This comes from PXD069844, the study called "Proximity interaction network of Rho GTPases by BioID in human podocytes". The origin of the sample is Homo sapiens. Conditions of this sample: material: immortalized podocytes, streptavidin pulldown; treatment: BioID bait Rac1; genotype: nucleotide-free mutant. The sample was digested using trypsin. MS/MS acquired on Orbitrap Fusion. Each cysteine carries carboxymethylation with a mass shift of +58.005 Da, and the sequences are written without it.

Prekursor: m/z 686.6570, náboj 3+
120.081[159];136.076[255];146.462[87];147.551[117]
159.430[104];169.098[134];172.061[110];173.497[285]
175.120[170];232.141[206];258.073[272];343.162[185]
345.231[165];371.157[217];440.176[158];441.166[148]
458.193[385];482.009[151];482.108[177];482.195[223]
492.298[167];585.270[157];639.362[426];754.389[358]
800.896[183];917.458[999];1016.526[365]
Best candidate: (+27.99)-NDLSPASSGNAVYDFFIGR (prob. 85%)
Chemical formula: C91H132N24O31; Monoisotopic mass: 2056.9490 Da; Precursor mass error: +0.1 ppm; Protein match: Delta(14)-sterol reductase LBR (LBR, Q14739); Observed mass: 2056.949 Da; Residues the ladder does not order: N1-D2, P5-A11
Ions assigned:
- imm F, 120.081
- imm Y, 136.076
- int PA, 169.098
- y1, 175.120
- y2, 232.141
- b2, 258.073
- a3, 343.162
- y3, 345.231
- b3, 371.157
- b4-H2O, 440.176
- b4-NH3, 441.166
- b4, 458.193
- y4, 492.298
- y5, 639.362
- y6, 754.389
- y15^2+, 800.896
- y7, 917.458
- y8, 1016.526